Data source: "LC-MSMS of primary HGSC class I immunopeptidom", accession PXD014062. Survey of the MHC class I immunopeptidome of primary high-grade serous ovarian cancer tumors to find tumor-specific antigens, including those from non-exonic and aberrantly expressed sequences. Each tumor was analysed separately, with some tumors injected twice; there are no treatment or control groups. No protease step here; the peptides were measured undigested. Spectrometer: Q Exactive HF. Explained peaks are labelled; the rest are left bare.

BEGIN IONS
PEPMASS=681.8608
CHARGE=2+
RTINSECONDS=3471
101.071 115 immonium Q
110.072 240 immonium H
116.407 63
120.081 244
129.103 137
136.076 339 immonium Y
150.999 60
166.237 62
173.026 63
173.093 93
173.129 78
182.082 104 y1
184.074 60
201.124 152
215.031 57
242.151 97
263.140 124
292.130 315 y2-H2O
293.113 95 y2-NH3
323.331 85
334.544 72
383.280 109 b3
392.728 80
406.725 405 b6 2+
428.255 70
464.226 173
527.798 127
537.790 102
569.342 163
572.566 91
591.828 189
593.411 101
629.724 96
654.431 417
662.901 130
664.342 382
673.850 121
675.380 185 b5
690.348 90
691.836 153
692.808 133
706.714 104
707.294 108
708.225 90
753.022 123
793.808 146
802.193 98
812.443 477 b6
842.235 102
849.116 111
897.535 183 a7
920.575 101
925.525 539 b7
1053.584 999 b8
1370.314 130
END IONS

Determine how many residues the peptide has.
A total of 10 residues.

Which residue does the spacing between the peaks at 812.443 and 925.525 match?
The spacing comes out at 113.082. That corresponds to leucine or isoleucine (L/I), residue mass 113.084.

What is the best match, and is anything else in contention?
{"RLIYEHLQQY": "99%"}

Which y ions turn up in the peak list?
y1.